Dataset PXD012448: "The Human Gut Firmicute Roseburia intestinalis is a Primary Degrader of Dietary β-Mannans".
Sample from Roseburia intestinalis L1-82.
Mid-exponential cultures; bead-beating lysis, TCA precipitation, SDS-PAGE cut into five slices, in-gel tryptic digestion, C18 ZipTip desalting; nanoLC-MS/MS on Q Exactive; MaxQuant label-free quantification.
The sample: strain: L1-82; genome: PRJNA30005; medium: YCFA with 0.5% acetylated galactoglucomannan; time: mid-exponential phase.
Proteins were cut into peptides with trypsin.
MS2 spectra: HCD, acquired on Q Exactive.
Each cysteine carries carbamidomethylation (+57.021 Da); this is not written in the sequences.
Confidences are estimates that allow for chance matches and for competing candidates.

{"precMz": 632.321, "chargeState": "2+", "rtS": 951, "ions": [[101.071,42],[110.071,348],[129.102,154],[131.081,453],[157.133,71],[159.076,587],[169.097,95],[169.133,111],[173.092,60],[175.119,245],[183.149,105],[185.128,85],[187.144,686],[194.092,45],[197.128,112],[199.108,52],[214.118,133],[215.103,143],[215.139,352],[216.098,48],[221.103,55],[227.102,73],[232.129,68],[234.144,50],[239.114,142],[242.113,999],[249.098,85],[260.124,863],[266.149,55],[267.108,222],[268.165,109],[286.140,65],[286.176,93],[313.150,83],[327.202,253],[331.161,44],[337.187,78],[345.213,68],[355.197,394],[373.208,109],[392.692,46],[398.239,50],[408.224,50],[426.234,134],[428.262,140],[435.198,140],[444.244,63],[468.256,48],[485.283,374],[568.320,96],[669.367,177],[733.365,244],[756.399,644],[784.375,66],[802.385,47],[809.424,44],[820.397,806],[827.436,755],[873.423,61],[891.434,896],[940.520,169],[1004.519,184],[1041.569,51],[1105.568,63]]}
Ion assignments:
131.081: a2
157.133: int(LA-CO)
159.076: b2
173.092: int(AT)
175.119: y1
185.128: int(LA)
187.144: int(TL-CO)
197.128: int(TL-H2O)
215.139: int(TL)
232.129: a3
242.113: b3-H2O
260.124: b3
268.165: int(ATL-H2O)
286.176: int(ATL)
345.213: a4
355.197: b4-H2O
373.208: b4
426.234: b5-H2O
428.262: y4
444.244: b5
468.256: y5-NH3
485.283: y5
568.320: y6-CH4SO
669.367: y7-CH4SO
733.365: y7
756.399: y8-CH4SO
802.385: y8-H2O
820.397: y8
827.436: y9-CH4SO
873.423: y9-H2O
891.434: y9
940.520: y10-CH4SO
1004.519: y10
1041.569: y11-CH4SO
1105.568: y11
Proposed peptides:
- SATLASTM[Oxidation]GPGVR - 99%
Chemical formula: C51H90N16O19S | Calculated mass: 1262.6289 Da | Intensity explained: 78% | Bonds covered: 8 of 12 | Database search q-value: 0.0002 | Protein: Large ribosomal subunit protein uL1 (rplA, C7G6S5) | Location: 211-223 | Species: Roseburia intestinalis